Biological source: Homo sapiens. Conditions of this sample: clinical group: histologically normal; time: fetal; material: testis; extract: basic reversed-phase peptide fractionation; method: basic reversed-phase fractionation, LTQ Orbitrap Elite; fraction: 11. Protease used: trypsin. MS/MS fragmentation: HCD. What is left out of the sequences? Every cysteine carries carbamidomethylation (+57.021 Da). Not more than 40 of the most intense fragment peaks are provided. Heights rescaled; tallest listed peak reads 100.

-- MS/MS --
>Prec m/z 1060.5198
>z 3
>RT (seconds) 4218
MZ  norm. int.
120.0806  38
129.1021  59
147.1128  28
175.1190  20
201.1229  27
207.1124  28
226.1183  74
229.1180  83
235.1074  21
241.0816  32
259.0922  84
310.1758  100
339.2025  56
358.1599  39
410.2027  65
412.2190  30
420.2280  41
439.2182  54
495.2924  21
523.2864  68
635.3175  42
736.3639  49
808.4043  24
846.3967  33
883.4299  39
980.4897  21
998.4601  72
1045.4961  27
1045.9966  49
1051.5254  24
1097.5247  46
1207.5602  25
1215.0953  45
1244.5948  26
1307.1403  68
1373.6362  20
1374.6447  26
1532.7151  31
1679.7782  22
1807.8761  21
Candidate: [Gln->pyro-Glu]-QVVEEPSPQLPADKFSAEFVDFTSQCLK (prob. 90%)
PTMs: cyclisation to pyroglutamate on the N-terminus
Elemental formula: C143H215N33O47S
Mass error: +6.5 ppm
Explained intensity: 55%
Cleavages seen: 11 of 27
Precursor neutral mass: 3178.538 Da
Stretches of unproven order: Q1-V3, E5-L10, P11-E18, S24-Q25, C26-L27
Fragment annotation: 310.1758 -> b3, 998.4601 -> y8, 523.2864 -> int(PSPQL), 410.2027 -> int(PSPQ), 129.1021 -> y1-H2O, 339.2025 -> int(PQL), 439.2182 -> b4, 1045.9966 -> y18²⁺+i, 736.3639 -> y6, 1097.5247 -> y9, 635.3175 -> y5, 420.2280 -> y3, 358.1599 -> int(VEE), 883.4299 -> y7, 120.0806 -> F immonium, 412.2190 -> int(PADK), 147.1128 -> y1, 1045.4961 -> y18²⁺, 1244.5948 -> y10